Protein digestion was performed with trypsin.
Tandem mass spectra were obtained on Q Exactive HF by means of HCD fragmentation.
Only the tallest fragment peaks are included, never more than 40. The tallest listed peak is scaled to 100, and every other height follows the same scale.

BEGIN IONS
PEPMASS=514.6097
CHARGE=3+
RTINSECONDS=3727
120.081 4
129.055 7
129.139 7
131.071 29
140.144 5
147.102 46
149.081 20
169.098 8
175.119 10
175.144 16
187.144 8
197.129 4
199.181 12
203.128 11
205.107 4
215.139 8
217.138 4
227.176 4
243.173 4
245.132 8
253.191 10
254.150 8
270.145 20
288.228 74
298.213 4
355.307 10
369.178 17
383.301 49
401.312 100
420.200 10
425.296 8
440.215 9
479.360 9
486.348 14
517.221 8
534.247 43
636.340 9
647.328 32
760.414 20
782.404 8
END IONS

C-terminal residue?
R, that is, arginine.

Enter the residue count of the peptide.
Number of residues: 14.

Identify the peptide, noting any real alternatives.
{"APGVDLTQLLNNMR": "confident"}

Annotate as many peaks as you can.
b2 169.098
y1 175.119
internal PGV 254.150
internal PGVD 369.178
y3 420.200
b5 440.215
y4-17 517.221
y4 534.247
b7-18 636.340
y5 647.328
y6 760.414
b8 782.404

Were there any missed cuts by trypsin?
Zero missed sites.

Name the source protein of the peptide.
Keratin, type I cytoskeletal 10 (KRT10, P13645), residues 309 to 322.